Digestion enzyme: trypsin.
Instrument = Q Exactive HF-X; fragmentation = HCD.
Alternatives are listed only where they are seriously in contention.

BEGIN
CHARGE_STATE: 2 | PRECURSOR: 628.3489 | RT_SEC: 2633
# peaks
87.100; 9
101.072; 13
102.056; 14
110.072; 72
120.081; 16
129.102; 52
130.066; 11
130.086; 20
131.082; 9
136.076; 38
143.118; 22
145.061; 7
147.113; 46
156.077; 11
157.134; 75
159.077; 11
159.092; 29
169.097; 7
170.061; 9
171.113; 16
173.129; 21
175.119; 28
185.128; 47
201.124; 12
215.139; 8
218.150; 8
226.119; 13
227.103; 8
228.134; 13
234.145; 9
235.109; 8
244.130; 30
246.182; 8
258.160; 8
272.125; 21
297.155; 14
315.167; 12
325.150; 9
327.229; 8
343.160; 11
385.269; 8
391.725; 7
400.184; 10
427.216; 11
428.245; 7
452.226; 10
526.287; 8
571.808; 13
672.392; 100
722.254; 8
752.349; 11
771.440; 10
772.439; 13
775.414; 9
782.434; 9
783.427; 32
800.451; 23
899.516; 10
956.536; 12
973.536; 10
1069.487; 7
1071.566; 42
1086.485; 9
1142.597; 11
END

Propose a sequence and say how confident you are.
1. LAN(+0.98)GVQPTEVVK [confident, 99%]

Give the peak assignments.
147.11	y1+
246.18	y2+
672.39	y6+
800.45	y7+
899.52	y8+
956.54	y9+
1071.57	y10+
1142.60	y11+
571.81	y11++
185.13	b2+
129.10	y1-H2O+
130.09	y1-NH3+
782.43	y7-H2O+
783.43	y7-NH3+
391.73	y7-H2O++
157.13	a2+
272.13	int. N(+0.98)GV
343.16	int. AN(+0.98)GV
400.18	int. N(+0.98)GVQ
427.22	int. PTEV
526.29	int. PTEVV
101.07	imm(Q)
102.06	imm(E)

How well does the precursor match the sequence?
The theoretical m/z is 628.3483, which gives an error of +1.0 ppm.

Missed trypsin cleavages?
Missed cleavages: none.

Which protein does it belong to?
Small ribosomal subunit protein bS16c (rps16, D1J702), residues 57 to 68.